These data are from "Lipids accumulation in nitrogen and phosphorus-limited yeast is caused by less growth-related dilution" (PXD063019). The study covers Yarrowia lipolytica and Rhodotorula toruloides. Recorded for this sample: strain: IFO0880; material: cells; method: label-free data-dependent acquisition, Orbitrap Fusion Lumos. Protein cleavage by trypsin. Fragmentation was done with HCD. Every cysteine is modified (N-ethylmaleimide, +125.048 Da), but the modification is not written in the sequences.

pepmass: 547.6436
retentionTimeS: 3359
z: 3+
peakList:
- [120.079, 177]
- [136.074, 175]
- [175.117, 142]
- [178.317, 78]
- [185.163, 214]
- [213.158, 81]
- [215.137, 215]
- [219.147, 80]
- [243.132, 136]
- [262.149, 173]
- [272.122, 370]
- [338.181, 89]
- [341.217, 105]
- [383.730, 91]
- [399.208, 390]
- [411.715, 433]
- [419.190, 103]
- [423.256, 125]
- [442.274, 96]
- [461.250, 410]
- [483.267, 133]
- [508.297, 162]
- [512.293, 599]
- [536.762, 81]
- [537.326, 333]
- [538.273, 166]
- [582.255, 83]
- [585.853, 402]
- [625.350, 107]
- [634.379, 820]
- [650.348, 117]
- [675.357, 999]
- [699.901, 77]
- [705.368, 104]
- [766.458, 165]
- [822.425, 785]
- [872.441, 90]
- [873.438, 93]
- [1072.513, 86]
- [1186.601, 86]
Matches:
1) EIMPPPPLPTARPPK	90%
Mods: none
Formula: C76H125N19O19S
Calculated monoisotopic mass: 1639.9120 Da
Share of listed intensity explained: 27%
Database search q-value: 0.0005
Source protein: Uncharacterized protein (FGENESH: predicted gene_17.88, A0A0K3CP33)
Location: 281-295
Species: Rhodotorula toruloides
Fragment assignments:
| m/z | ion |
|---|---|
| 215.14 | a2 |
| 243.13 | b2 |
| 341.22 | y3 |
| 383.73 | y7^2+ |
| 423.26 | y12^3+ |
| 537.33 | y10^2+ |
| 585.85 | y11^2+ |
| 634.38 | y12^2+ |
| 699.90 | y13^2+ |
| 766.46 | y7 |